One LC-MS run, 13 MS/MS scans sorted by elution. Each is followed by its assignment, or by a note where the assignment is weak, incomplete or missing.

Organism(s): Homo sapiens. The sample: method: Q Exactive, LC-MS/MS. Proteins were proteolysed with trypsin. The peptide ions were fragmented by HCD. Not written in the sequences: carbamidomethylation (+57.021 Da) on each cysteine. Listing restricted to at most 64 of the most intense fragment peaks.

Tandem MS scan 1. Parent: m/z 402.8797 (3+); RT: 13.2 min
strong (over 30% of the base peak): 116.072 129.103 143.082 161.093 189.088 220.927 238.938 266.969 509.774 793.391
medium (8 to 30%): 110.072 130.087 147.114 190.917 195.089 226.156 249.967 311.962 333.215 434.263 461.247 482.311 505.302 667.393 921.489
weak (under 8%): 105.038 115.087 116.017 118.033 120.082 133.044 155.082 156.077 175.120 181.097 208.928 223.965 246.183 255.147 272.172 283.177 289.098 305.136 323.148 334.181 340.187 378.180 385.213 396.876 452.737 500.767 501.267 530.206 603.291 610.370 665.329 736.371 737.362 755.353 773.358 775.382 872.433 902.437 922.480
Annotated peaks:
* 147.11 = y1
* 246.18 = y2
* 333.22 = y3
* 434.26 = y4
* 505.30 = y5
* 665.33 = y6
* 736.37 = y7
* 793.39 = y8
* 921.49 = y9
* 461.25 = y9^2
* 509.77 = y10^2
* 340.19 = y10^3
* 189.09 = b2
* 773.36 = b8
* 129.10 = y1-H2O
* 130.09 = y1-NH3
* 775.38 = y8-H2O
* 452.74 = y9-NH3^2
* 500.77 = y10-H2O^2
* 755.35 = b8-H2O
* 378.18 = b8-H2O^2
* 161.09 = a2
* 396.88 = prec-H2O^3
* 283.18 = internal PKG
* 289.10 = internal GAC
* 133.04 = imm. C(cam)
Best match: STPKGACATSVK, probability 99%
Elemental formula: C49H87N15O18S
Monoisotopic mass: 1205.6074 Da
Bonds covered: 10 of 11

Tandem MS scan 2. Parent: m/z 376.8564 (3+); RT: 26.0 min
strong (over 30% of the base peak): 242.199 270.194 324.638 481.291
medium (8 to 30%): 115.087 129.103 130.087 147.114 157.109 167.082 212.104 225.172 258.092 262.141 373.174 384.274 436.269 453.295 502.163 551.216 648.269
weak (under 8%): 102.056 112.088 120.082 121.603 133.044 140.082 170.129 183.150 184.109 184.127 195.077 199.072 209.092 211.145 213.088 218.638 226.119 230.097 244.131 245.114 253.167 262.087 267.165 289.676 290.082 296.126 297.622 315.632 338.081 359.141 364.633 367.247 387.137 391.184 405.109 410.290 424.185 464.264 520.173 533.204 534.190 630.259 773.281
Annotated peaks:
* 147.11 = y1
* 262.14 = y2
* 391.18 = y3
* 551.22 = y4
* 648.27 = y5
* 324.64 = y5^2
* 270.19 = b2
* 367.25 = b3
* 184.13 = b3^2
* 481.29 = b4
* 289.68 = b5^2
* 129.10 = y1-H2O
* 130.09 = y1-NH3
* 244.13 = y2-H2O
* 245.11 = y2-NH3
* 373.17 = y3-H2O
* 533.20 = y4-H2O
* 534.19 = y4-NH3
* 630.26 = y5-H2O
* 315.63 = y5-H2O^2
* 253.17 = b2-NH3
* 464.26 = b4-NH3
* 242.20 = a2
* 453.30 = a4
* 183.15 = internal LP-CO
* 184.11 = internal PN-CO
* 211.15 = internal LP
* 212.10 = internal PN
* 230.10 = internal PC-CO
* 258.09 = internal PC
* 262.09 = internal CE-CO
* 290.08 = internal CE
* 387.14 = internal PCE
* 405.11 = internal CED
* 502.16 = internal PCED
* 102.06 = imm. E
* 112.09 = imm. R-NH3
* 133.04 = imm. C(cam)
Best match: RLPNPCEDK, probability 99%
Elemental formula: C46H77N15O16S
Monoisotopic mass: 1127.5393 Da
Bonds covered: 7 of 8

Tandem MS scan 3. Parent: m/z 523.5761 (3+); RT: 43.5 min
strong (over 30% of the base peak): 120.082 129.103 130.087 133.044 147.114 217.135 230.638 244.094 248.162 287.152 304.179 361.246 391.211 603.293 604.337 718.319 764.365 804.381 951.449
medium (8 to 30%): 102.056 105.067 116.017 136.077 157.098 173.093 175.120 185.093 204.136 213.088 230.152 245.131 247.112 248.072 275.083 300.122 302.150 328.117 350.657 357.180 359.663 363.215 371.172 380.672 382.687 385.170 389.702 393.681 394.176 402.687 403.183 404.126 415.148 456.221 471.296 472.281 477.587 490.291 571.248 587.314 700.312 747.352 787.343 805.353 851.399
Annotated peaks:
* 147.11 = y1
* 248.16 = y2
* 361.25 = y3
* 490.29 = y4
* 604.34 = y5
* 764.37 = y6
* 382.69 = y6^2
* 851.40 = y7
* 304.18 = b2
* 391.21 = b3
* 603.29 = b5
* 302.15 = b5^2
* 718.32 = b6
* 359.66 = b6^2
* 805.35 = b7
* 403.18 = b7^2
* 129.10 = y1-H2O
* 130.09 = y1-NH3
* 230.15 = y2-H2O
* 472.28 = y4-H2O
* 287.15 = b2-NH3
* 700.31 = b6-H2O
* 350.66 = b6-H2O^2
* 787.34 = b7-H2O
* 394.18 = b7-H2O^2
* 363.22 = a3
* 157.10 = internal SP-CO
* 185.09 = internal SP
* 213.09 = internal PD
* 244.09 = internal NQ(+0.98)
* 248.07 = internal SC
* 275.08 = internal CN
* 300.12 = internal SPD
* 328.12 = internal PDD
* 357.18 = internal NQ(+0.98)L
* 404.13 = internal CNQ(+0.98)
* 415.15 = internal SPDD
* 456.22 = internal RSPD
* 120.08 = imm. F
* 133.04 = imm. C(cam)
Best match: FRSPDDSCNQ(+0.98)LTK, probability 75%; or FRSPDDSCN(+0.98)QLTK, probability 20%

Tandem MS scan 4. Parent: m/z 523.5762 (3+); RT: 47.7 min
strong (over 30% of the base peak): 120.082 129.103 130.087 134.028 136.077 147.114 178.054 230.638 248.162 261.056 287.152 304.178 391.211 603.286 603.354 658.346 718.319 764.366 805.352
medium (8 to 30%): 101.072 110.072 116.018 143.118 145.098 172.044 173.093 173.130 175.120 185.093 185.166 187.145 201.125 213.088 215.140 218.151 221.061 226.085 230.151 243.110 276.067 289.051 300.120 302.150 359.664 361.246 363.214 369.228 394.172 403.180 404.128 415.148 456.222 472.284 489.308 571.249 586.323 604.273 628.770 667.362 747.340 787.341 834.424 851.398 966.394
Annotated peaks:
* 147.11 = y1
* 248.16 = y2
* 361.25 = y3
* 489.31 = y4
* 764.37 = y6
* 851.40 = y7
* 304.18 = b2
* 391.21 = b3
* 302.15 = b5^2
* 718.32 = b6
* 359.66 = b6^2
* 805.35 = b7
* 403.18 = b7^2
* 129.10 = y1-H2O
* 130.09 = y1-NH3
* 230.15 = y2-H2O
* 472.28 = y4-NH3
* 586.32 = y5-H2O
* 747.34 = y6-NH3
* 287.15 = b2-NH3
* 787.34 = b7-H2O
* 394.17 = b7-H2O^2
* 363.21 = a3
* 185.09 = internal SP
* 187.15 = internal LT-CO
* 213.09 = internal PD
* 215.14 = internal LT
* 276.07 = internal CN(+0.98)
* 300.12 = internal SPD
* 404.13 = internal CN(+0.98)Q
* 415.15 = internal SPDD
* 456.22 = internal RSPD
* 101.07 = imm. Q
* 120.08 = imm. F
Best match: FRSPDDSCN(+0.98)QLTK, probability 85%; or FRSPDDSCNQ(+0.98)LTK, probability 10%
Elemental formula: C64H101N19O25S
Monoisotopic mass: 1567.6937 Da
Bonds covered: 9 of 12

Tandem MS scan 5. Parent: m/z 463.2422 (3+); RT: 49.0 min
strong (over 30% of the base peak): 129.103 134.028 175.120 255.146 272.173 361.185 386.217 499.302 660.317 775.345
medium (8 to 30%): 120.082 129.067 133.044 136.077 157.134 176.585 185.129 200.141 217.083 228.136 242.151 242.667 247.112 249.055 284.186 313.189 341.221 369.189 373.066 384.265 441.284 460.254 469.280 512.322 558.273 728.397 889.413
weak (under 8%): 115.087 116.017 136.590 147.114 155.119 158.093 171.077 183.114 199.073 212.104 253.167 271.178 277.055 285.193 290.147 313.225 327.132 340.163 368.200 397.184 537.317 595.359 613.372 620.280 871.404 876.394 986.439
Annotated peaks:
* 175.12 = y1
* 272.17 = y2
* 136.59 = y2^2
* 660.32 = y5
* 775.35 = y6
* 876.39 = y7
* 200.14 = b2
* 271.18 = b3
* 384.27 = b4
* 441.28 = b5
* 512.32 = b6
* 613.37 = b7
* 728.40 = b8
* 158.09 = y1-NH3
* 255.15 = y2-NH3
* 369.19 = y3-H2O
* 986.44 = y9-H2O
* 183.11 = b2-NH3
* 253.17 = b3-H2O
* 595.36 = b7-H2O
* 871.40 = b9-NH3
* 242.15 = internal ALG
* 313.19 = internal ALGA
* 313.23 = internal KAL
* 133.04 = imm. C(cam)
Best match: AKALGATDCLN(+0.98)PR, probability 99%
Elemental formula: C57H98N18O20S
Monoisotopic mass: 1386.6925 Da
Bonds covered: 9 of 12

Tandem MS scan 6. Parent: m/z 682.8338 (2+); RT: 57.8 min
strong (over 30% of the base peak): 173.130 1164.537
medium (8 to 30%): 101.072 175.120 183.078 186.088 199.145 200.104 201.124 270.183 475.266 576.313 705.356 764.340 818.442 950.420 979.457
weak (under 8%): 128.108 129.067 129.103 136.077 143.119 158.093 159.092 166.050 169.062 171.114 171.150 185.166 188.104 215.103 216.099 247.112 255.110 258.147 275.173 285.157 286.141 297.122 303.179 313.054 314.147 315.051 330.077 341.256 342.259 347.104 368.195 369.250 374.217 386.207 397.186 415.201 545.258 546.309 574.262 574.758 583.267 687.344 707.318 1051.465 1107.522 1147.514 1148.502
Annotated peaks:
* 175.12 = y1
* 303.18 = y2
* 374.22 = y3
* 475.27 = y4
* 576.31 = y5
* 705.36 = y6
* 818.44 = y7
* 1107.52 = y9
* 1164.54 = y10
* 201.12 = b2
* 258.15 = b3
* 158.09 = y1-NH3
* 687.34 = y6-H2O
* 545.26 = y9-H2O^2
* 1147.51 = y10-NH3
* 574.26 = y10-NH3^2
* 173.13 = a2
* 200.10 = internal AQ
* 286.14 = internal VGQ(+0.98)
* 347.10 = internal GQ(+0.98)C
* 101.07 = imm. Q
* 574.76 = y10-NH3^2 isotope
Best match: TVGQ(+0.98)CLETTAQR, probability 99%
Elemental formula: C54H93N17O22S
Monoisotopic mass: 1363.6402 Da
Bonds covered: 9 of 11

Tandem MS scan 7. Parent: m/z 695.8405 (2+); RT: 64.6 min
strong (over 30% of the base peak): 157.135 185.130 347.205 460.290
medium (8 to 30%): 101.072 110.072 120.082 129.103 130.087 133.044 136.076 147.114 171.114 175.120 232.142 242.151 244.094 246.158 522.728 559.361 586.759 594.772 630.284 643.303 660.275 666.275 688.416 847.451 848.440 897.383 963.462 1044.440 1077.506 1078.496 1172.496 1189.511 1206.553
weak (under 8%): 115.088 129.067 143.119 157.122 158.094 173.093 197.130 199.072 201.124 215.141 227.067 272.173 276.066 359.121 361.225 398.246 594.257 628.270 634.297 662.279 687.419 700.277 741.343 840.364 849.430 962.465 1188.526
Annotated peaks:
* 175.12 = y1
* 246.16 = y2
* 347.21 = y3
* 460.29 = y4
* 559.36 = y5
* 687.42 = y6
* 847.45 = y7
* 1077.51 = y9
* 1206.55 = y10
* 185.13 = b2
* 158.09 = y1-NH3
* 594.77 = y10-H2O^2
* 157.14 = a2
* 173.09 = internal TA
* 197.13 = internal IT-H2O
* 215.14 = internal IT
* 276.07 = internal DC
* 101.07 = imm. Q
* 133.04 = imm. C(cam)
Best match: AIQ(+0.98)DDCQVITAR, probability 55%; or AIQDDCQ(+0.98)VITAR, probability 45%

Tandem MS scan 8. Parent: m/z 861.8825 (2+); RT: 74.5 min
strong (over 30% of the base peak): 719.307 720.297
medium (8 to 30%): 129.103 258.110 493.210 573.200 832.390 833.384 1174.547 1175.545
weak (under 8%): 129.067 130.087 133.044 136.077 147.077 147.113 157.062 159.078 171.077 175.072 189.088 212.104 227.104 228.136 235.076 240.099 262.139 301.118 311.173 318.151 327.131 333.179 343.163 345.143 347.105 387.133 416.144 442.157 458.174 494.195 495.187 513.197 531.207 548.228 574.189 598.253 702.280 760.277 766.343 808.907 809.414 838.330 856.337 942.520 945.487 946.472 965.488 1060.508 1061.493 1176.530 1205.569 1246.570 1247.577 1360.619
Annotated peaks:
* 147.11 = y1
* 262.14 = y2
* 333.18 = y3
* 493.21 = y4
* 719.31 = y6
* 832.39 = y7
* 945.49 = y8
* 1060.51 = y9
* 1175.55 = y10
* 1246.57 = y11
* 1360.62 = y12
* 175.07 = b2
* 548.23 = b6
* 129.10 = y1-H2O
* 130.09 = y1-NH3
* 702.28 = y6-NH3
* 766.34 = y14-NH3^2
* 157.06 = b2-H2O
* 258.11 = b3-H2O
* 345.14 = b4-H2O
* 531.21 = b6-NH3
* 760.28 = b8-H2O
* 147.08 = a2
* 171.08 = internal ST-H2O
* 189.09 = internal ST
* 227.10 = internal PE
* 301.12 = internal NAN(+0.98)
* 347.11 = internal CAD
* 387.13 = internal PEC
* 416.14 = internal NAN(+0.98)D
* 458.17 = internal PECA
* 573.20 = internal PECAD
* 133.04 = imm. C(cam)
* 1247.58 = y11 isotope
Best match: SSTSNAN(+0.98)DIIPECADK, probability 95%
Elemental formula: C68H111N19O31S
Monoisotopic mass: 1721.7414 Da
Bonds covered: 12 of 15

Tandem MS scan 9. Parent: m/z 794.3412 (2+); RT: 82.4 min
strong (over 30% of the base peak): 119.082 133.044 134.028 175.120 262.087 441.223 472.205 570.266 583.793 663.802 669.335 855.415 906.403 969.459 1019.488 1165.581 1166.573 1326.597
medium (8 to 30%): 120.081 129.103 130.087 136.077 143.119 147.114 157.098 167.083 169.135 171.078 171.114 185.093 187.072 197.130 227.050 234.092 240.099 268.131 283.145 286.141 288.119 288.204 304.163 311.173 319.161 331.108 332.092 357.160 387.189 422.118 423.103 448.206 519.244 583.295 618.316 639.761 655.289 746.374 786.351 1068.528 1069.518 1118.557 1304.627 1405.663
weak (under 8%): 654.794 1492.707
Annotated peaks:
* 175.12 = y1
* 304.16 = y2
* 441.22 = y3
* 570.27 = y4
* 669.34 = y5
* 855.42 = y6
* 1069.52 = y8
* 1166.57 = y9
* 1326.60 = y10
* 663.80 = y10^2
* 262.09 = b2
* 422.12 = b3
* 654.79 = y10-H2O^2
* 655.29 = y10-NH3^2
* 234.09 = a2
* 357.16 = internal CPV
* 133.04 = imm. C(cam)
Best match: TCCPVN(+0.98)WVEHER, probability 98%
Elemental formula: C66H98N20O22S2
Monoisotopic mass: 1586.6606 Da
Bonds covered: 9 of 11

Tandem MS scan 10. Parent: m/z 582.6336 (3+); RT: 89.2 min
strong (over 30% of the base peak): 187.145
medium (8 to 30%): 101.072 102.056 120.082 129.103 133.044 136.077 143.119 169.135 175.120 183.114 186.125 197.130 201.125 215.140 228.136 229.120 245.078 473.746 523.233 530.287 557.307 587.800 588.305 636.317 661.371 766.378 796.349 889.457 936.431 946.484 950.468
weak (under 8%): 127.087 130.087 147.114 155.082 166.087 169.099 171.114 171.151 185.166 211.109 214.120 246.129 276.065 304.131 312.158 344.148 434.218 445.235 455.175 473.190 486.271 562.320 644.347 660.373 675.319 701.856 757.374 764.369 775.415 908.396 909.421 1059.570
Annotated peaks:
* 175.12 = y1
* 434.22 = y3
* 562.32 = y4
* 889.46 = y7
* 445.24 = y7^2
* 946.48 = y8
* 473.75 = y8^2
* 1059.57 = y9
* 530.29 = y9^2
* 587.80 = y10^2
* 644.35 = y11^2
* 701.86 = y12^2
* 766.38 = y13^2
* 215.14 = b2
* 757.37 = y13-H2O^2
* 197.13 = b2-H2O
* 187.15 = a2
* 127.09 = internal GP-CO
* 143.12 = internal LG-CO
* 155.08 = internal GP
* 171.11 = internal LG
* 201.13 = internal DI-CO
* 229.12 = internal DI
* 245.08 = internal ED
* 344.15 = internal DID
* 473.19 = internal EDID
* 102.06 = imm. E
* 133.04 = imm. C(cam)
* 588.31 = y10^2 isotope
Best match: TLEDIDLGPTEKCVR, probability 99%
Elemental formula: C73H124N20O27S
Monoisotopic mass: 1744.8666 Da
Bonds covered: 10 of 14

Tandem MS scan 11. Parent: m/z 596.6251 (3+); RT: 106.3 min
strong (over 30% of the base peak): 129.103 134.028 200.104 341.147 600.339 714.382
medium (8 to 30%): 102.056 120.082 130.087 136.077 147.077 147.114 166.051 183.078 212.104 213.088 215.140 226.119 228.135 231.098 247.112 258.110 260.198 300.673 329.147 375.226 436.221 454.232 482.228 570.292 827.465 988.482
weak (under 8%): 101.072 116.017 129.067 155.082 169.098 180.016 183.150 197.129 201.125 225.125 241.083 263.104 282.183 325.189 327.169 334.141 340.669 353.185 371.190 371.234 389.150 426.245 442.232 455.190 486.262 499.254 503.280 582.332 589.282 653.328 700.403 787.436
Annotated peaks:
* 147.11 = y1
* 260.20 = y2
* 375.23 = y3
* 503.28 = y4
* 600.34 = y5
* 300.67 = y5^2
* 988.48 = y8
* 200.10 = b2
* 329.15 = b3
* 442.23 = b4
* 499.25 = b5
* 570.29 = b6
* 129.10 = y1-H2O
* 130.09 = y1-NH3
* 486.26 = y4-NH3
* 582.33 = y5-H2O
* 183.08 = b2-NH3
* 482.23 = b5-NH3
* 653.33 = b7-H2O
* 129.07 = internal GA
* 213.09 = internal N(+0.98)P
* 226.12 = internal PQ
* 231.10 = internal TE
* 258.11 = internal QE
* 341.15 = internal N(+0.98)PQ
* 389.15 = internal CLN(+0.98)
* 454.23 = internal LN(+0.98)PQ
* 101.07 = imm. Q
* 102.06 = imm. E
Best match: AQELGATECLN(+0.98)PQDLK, probability 75%; or AQELGATECLNPQDLK via the M+1 peak, probability 20%

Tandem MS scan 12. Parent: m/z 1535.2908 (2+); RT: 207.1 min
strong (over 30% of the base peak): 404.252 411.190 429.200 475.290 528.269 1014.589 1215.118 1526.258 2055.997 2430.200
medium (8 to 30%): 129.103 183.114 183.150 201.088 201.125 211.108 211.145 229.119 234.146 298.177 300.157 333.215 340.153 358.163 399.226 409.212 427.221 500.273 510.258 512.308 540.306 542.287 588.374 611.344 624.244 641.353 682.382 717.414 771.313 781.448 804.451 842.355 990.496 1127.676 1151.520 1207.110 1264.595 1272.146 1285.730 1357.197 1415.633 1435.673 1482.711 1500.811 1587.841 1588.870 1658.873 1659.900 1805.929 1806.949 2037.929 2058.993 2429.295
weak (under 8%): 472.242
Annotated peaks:
* 234.15 = y2
* 333.22 = y3
* 404.25 = y4
* 475.29 = y5
* 588.37 = y6
* 717.41 = y7
* 804.45 = y8
* 1014.59 = y10
* 1127.68 = y11
* 1659.90 = y17
* 1806.95 = y18
* 1215.12 = y23^2
* 229.12 = b2
* 358.16 = b3
* 429.20 = b4
* 528.27 = b5
* 641.35 = b6
* 990.50 = b9
* 2056.00 = b19
* 129.10 = y1-H2O
* 211.11 = b2-H2O
* 340.15 = b3-H2O
* 411.19 = b4-H2O
* 510.26 = b5-H2O
* 201.13 = a2
* 500.27 = a5
* 183.15 = internal IP-CO
* 201.09 = internal EA
* 211.15 = internal IP
* 298.18 = internal PIS
* 300.16 = internal VEA
* 399.23 = internal VEAV
* 427.22 = internal PISE
* 540.31 = internal PISEI
* 611.34 = internal PISEIA
Best match: EVEAVIPDHCIFASN(+0.98)TSALPISEIAAVSK, probability 99%
Elemental formula: C135H217N33O46S
Monoisotopic mass: 3068.5376 Da
Bonds covered: 17 of 28

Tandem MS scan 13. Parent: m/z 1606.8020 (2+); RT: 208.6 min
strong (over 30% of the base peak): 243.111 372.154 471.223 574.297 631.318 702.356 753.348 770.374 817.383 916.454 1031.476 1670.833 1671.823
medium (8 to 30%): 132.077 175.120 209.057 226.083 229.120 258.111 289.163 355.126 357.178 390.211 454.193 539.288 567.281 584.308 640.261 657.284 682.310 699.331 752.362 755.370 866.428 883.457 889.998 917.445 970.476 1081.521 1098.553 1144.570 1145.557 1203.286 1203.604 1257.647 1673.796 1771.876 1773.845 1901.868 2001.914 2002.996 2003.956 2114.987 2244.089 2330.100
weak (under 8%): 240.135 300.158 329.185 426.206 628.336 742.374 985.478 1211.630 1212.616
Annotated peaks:
* 175.12 = y1
* 289.16 = y2
* 390.21 = y3
* 574.30 = y5
* 631.32 = y6
* 702.36 = y7
* 817.38 = y8
* 916.45 = y9
* 1031.48 = y10
* 1144.57 = y11
* 1257.65 = y12
* 1670.83 = y16
* 1771.88 = y17
* 243.11 = b2
* 372.15 = b3
* 471.22 = b4
* 584.31 = b5
* 699.33 = b6
* 770.37 = b7
* 883.46 = b8
* 1098.55 = b11
* 1211.63 = b12
* 226.08 = b2-NH3
* 355.13 = b3-NH3
* 454.19 = b4-NH3
* 567.28 = b5-NH3
* 682.31 = b6-NH3
* 752.36 = b7-H2O
* 753.35 = b7-NH3
* 866.43 = b8-NH3
* 1081.52 = b11-NH3
* 742.37 = a7
* 229.12 = internal EV
* 258.11 = internal QE
* 300.16 = internal IDA
* 329.19 = internal AISG
* 357.18 = internal QEV
* 1671.82 = y16 isotope
Best match: NQEVIDAISGAITQ(+0.98)TPGCVLLDVDAGPSTNR, probability 90%; or NQEVIDAISGAITQTPGCVLLDVDAGPSTNR via the M+1 peak, probability 5%
Elemental formula: C134H222N38O51S
Monoisotopic mass: 3211.5667 Da
Bonds covered: 22 of 30